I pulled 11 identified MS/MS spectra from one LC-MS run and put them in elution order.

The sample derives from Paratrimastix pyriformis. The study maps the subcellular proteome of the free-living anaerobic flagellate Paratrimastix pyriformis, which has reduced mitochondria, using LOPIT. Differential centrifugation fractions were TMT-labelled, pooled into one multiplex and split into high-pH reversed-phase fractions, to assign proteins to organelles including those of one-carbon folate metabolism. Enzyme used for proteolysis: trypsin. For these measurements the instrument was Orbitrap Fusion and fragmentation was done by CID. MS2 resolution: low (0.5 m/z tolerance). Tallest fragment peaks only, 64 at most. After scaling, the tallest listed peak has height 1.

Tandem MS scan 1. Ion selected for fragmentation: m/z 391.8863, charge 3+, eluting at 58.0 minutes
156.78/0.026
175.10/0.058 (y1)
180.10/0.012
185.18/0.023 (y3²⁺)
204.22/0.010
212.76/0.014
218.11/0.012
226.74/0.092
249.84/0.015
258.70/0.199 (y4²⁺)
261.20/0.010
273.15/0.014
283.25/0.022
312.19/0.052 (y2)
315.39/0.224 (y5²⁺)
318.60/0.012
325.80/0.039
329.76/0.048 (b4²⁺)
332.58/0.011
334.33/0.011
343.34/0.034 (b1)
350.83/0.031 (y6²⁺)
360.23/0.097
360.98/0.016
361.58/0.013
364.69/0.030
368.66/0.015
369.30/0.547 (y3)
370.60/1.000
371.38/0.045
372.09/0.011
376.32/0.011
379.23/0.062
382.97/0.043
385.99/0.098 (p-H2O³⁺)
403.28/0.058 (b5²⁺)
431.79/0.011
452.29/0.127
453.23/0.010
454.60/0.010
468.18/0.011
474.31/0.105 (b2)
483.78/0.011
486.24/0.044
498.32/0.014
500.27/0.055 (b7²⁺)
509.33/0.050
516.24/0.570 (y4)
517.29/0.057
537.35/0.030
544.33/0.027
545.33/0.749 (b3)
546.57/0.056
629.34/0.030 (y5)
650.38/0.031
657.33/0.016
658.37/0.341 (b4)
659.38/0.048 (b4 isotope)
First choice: [TMT6plex]-LMAIM[Oxidation]GHR
ID confidence: 99%

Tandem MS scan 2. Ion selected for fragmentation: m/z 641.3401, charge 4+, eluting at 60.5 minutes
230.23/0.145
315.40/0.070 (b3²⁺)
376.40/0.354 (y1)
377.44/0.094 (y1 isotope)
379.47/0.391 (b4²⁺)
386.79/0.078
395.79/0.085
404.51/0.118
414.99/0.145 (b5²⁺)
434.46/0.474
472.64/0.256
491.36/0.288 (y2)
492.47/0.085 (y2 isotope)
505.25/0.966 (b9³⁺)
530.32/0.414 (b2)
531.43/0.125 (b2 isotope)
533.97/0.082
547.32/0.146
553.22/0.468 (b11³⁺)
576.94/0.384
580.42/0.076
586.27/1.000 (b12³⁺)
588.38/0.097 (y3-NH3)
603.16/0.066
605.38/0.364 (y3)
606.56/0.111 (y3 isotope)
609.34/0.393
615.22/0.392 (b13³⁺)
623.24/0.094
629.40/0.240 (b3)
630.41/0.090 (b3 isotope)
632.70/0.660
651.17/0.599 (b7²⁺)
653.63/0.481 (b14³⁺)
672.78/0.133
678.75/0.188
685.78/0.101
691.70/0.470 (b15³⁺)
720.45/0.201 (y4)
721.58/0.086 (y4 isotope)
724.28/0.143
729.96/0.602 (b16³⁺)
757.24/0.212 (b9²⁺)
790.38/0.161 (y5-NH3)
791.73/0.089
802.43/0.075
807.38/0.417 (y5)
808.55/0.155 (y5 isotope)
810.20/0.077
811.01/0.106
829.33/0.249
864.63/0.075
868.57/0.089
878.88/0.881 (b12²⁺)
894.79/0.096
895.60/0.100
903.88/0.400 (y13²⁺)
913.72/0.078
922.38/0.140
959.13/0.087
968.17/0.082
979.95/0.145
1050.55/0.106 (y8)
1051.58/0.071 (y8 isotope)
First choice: [TMT6plex]-YHVQADK[TMT6plex]PDSGVSDNDK[TMT6plex]
ID confidence: 99%

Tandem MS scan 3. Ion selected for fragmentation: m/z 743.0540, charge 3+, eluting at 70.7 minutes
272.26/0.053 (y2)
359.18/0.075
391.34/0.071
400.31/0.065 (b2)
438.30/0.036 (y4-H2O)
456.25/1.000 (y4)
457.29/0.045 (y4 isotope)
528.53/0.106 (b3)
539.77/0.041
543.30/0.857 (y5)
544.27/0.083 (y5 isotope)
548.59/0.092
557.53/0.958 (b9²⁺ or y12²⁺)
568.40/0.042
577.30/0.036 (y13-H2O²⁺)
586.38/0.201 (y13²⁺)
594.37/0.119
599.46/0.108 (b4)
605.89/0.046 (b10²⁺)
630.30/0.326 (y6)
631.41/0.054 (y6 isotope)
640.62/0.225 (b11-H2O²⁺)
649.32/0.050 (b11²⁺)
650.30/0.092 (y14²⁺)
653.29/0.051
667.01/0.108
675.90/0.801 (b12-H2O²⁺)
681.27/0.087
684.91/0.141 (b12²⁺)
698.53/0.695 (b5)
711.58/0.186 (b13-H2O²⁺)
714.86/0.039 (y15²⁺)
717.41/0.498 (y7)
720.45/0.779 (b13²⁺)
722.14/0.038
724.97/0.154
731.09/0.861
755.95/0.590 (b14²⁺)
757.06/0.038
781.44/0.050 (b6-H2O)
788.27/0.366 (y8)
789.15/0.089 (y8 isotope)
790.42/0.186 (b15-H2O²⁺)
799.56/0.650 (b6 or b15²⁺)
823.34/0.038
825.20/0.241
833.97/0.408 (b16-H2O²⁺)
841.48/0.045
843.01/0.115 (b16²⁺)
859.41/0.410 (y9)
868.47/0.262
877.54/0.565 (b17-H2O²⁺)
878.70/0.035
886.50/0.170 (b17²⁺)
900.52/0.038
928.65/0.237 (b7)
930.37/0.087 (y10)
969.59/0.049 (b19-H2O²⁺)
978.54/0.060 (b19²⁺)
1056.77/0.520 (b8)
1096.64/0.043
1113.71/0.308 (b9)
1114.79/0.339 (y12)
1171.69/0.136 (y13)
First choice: [TMT6plex]-AVQAVTEQGPSAAASSSPSPR
ID confidence: 99%

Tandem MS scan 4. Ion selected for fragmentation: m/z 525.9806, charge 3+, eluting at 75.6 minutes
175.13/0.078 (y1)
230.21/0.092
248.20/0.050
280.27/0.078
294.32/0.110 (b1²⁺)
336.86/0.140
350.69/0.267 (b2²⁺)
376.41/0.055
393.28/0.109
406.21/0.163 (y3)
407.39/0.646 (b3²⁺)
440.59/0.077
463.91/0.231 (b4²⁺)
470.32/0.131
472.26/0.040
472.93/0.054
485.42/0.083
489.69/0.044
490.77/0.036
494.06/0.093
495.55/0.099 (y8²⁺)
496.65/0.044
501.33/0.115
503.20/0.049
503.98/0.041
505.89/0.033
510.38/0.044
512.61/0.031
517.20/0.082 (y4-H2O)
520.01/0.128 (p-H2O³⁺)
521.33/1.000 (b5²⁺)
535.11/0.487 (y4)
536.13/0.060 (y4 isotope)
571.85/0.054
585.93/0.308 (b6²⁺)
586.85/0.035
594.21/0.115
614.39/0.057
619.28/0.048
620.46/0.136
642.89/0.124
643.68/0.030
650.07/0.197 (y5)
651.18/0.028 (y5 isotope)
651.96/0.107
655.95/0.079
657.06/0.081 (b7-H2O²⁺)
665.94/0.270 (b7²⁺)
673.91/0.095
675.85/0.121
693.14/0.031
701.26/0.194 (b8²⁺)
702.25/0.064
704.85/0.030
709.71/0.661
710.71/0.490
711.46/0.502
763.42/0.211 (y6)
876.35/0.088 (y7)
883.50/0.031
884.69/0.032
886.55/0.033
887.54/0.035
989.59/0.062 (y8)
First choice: [TMT6plex]-K[TMT6plex]LLLDEC[Carbamidomethyl]AR
ID confidence: 99%

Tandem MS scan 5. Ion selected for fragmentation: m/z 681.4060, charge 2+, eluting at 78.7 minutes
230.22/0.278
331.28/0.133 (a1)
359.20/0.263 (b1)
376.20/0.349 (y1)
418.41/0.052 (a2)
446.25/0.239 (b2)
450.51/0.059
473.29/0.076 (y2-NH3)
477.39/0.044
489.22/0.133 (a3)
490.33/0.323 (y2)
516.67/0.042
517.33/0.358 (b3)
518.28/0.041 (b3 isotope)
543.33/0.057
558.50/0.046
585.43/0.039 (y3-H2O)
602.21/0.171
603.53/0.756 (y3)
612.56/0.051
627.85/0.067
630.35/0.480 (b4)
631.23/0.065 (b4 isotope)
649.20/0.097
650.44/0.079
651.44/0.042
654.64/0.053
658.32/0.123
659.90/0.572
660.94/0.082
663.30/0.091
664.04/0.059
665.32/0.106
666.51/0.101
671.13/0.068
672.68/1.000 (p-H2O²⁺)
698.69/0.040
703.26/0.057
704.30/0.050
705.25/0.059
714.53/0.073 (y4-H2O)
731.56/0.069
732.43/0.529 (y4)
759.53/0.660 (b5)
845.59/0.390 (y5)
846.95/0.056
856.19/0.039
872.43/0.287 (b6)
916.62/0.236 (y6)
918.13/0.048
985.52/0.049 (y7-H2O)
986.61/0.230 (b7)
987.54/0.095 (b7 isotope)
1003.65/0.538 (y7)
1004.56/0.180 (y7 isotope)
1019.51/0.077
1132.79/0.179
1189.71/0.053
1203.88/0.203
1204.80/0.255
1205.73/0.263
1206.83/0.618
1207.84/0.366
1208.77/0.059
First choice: [TMT6plex]-ESAIELNK[TMT6plex]
ID confidence: 99%

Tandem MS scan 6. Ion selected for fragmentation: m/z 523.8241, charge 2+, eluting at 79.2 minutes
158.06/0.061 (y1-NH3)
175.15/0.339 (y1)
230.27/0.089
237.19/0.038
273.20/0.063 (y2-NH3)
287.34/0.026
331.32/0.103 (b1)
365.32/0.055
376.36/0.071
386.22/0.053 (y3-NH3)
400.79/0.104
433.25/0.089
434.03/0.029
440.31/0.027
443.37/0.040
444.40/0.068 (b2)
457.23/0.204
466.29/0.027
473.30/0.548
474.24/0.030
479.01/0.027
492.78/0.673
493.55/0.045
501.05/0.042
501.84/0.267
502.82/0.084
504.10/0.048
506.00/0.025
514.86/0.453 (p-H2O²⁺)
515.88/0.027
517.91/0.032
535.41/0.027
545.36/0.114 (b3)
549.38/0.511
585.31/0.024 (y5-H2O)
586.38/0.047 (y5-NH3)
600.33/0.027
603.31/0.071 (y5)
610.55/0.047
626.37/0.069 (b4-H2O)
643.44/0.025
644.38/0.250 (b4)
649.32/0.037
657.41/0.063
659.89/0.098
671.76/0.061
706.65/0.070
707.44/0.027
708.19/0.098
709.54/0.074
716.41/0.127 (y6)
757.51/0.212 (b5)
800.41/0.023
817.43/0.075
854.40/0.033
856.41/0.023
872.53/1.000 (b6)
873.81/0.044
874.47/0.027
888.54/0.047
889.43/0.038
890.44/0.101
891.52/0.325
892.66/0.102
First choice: [TMT6plex]-TLTVLDR
ID confidence: 99%

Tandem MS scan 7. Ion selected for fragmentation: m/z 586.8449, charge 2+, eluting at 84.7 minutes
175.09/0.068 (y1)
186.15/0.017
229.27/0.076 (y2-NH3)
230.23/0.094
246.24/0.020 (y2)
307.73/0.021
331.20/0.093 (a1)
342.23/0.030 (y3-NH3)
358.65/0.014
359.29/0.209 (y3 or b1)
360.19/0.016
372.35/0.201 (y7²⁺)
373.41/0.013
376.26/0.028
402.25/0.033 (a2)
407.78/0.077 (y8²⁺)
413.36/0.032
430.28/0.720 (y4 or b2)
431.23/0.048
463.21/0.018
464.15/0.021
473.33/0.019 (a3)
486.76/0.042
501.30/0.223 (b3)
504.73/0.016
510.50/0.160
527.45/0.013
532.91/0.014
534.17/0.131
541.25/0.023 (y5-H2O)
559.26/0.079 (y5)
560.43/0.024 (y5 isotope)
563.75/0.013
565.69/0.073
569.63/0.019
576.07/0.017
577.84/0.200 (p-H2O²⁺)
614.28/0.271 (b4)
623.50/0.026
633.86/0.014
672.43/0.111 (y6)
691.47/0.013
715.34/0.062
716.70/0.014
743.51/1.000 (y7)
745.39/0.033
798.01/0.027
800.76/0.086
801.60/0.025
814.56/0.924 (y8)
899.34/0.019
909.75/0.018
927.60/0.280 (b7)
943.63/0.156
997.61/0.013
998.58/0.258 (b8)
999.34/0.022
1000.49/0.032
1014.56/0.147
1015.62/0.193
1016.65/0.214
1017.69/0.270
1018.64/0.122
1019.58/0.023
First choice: [TMT6plex]-EAAIEALAR
ID confidence: 99%

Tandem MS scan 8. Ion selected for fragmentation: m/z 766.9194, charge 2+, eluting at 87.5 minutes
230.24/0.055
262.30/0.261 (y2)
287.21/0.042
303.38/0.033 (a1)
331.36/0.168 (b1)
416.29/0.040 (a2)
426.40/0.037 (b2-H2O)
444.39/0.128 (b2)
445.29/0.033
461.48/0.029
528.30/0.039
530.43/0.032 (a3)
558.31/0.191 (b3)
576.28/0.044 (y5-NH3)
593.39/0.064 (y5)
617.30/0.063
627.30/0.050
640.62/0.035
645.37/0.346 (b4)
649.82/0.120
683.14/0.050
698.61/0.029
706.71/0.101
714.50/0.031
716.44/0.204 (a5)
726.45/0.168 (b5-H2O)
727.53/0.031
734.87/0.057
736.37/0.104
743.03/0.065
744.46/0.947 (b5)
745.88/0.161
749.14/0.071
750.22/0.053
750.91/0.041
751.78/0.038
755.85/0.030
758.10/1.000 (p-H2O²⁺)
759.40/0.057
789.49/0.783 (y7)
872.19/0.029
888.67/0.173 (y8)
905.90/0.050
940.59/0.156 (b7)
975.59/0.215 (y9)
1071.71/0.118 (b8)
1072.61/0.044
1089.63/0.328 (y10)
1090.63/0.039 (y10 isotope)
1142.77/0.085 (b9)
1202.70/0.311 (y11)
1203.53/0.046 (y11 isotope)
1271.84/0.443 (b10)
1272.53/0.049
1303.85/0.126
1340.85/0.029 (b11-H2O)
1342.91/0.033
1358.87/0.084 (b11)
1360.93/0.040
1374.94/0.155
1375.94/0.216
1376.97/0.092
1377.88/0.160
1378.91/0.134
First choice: [TMT6plex]-TLNSVPVMAESR
ID confidence: 99%

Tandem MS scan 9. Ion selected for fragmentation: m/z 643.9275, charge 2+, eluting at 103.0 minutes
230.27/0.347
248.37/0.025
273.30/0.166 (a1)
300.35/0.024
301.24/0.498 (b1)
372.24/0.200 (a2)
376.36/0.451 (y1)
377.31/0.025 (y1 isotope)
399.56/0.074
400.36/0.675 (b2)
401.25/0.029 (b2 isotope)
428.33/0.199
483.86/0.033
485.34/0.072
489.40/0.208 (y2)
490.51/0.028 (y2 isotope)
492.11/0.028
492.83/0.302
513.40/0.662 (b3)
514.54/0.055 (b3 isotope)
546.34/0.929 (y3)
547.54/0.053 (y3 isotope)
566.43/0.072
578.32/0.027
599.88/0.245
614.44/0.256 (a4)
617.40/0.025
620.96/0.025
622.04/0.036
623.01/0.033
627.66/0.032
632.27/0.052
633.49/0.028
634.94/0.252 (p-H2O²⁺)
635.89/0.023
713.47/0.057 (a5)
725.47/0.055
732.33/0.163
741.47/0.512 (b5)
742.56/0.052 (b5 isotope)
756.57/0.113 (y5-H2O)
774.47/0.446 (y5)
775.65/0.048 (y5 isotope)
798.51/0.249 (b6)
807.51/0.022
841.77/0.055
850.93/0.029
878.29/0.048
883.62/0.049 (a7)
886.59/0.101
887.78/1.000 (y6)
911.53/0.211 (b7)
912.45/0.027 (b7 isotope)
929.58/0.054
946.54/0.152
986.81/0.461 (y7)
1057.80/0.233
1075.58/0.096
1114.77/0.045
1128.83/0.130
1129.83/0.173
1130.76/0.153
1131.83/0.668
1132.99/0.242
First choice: [TMT6plex]-AVLEVGLK[TMT6plex]
ID confidence: 99%

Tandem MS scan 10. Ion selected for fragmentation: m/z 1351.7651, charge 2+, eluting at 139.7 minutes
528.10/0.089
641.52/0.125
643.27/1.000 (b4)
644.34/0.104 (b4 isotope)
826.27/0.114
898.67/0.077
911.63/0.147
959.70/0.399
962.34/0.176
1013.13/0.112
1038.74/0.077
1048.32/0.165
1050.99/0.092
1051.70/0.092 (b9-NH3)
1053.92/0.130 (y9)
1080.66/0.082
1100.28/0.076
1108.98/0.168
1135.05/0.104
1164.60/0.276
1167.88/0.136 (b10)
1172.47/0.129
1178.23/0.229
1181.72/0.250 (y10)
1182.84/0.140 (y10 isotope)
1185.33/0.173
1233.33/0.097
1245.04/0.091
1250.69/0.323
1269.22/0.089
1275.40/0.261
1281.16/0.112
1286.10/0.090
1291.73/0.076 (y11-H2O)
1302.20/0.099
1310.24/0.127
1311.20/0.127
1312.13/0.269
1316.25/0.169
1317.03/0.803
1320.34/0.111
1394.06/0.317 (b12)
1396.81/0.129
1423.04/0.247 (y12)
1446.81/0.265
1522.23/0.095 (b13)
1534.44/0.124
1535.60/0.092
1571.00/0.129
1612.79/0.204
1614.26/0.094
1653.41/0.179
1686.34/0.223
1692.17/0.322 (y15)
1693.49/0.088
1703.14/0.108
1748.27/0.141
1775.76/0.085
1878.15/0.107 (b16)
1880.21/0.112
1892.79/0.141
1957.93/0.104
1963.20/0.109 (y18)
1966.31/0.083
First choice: [TMT6plex]-LNADPAVTGVILQQPMPQQIAIR
ID confidence: 90%

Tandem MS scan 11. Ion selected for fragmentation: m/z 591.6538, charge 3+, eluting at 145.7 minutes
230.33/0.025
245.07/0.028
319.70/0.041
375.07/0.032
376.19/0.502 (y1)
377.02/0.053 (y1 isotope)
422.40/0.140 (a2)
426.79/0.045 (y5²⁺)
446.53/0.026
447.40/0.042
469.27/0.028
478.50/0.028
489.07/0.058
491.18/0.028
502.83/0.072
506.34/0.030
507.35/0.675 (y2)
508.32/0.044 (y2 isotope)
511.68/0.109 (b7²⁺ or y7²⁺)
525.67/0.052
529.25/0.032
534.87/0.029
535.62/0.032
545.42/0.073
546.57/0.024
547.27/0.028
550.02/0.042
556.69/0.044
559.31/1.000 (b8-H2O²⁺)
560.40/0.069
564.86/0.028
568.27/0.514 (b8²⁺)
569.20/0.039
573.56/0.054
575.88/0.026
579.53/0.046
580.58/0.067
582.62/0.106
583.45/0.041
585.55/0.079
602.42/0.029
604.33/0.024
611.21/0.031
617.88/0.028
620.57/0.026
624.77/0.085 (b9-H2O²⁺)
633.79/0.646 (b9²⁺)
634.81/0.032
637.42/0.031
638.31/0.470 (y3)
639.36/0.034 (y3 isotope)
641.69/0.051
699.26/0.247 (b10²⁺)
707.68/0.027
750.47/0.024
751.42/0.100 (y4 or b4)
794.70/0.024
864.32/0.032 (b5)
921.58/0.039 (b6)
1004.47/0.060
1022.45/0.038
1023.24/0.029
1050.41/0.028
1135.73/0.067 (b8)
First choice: [TMT6plex]-GYWDIGTLMMK[TMT6plex]
ID confidence: 95%